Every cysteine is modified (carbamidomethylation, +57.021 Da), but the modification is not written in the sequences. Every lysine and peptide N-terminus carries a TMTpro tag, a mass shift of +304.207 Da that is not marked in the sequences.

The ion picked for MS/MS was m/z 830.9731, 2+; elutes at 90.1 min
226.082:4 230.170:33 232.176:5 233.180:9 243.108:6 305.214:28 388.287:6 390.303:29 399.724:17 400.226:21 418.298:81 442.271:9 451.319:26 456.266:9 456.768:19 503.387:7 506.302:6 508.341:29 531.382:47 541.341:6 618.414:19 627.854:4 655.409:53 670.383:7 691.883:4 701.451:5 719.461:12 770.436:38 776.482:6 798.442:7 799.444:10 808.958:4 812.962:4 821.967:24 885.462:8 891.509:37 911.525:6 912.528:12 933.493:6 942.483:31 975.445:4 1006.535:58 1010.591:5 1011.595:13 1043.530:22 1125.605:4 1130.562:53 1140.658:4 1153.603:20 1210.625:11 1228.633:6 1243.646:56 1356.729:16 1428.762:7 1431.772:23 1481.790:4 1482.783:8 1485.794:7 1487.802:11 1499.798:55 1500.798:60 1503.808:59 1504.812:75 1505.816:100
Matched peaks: 451.319 y1 +K, 508.341 y2 +G, 655.409 y3 +F, 770.436 y4 +D, 885.462 y5 +D, 942.483 y6 +G, 1043.530 y7 +T, 1130.562 y8 +S, 1243.646 y9 +L, 418.298 b1 +L, 531.382 b2 +L, 618.414 b3 +S, 719.461 b4 +T, 776.482 b5 +G, 891.509 b6 +D, 1006.535 b7 +D, 1153.603 b8 +F, 1210.625 b9 +G, 701.451 b4-H2O, 390.303 a1, 503.387 a2, 1125.605 a8, 821.967 precursor-H2O^2+, 305.214 whole tag
Candidates:
1. LLSTGDDFGK (99%)
Molecular formula: C62[13C]14H123N13[15N]4O23
Calculated monoisotopic mass: 1659.9329 Da
Precursor mass error: -0.7 ppm
Share of listed intensity explained: 51%
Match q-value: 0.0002
Protein's organism: Homo sapiens
Residues whose order the peaks leave open: none

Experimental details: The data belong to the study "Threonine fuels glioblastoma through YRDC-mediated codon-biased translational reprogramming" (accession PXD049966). Species: Homo sapiens. The peptides come from proteins digested with trypsin. MS instrument: Orbitrap Fusion Lumos | fragmentation: HCD.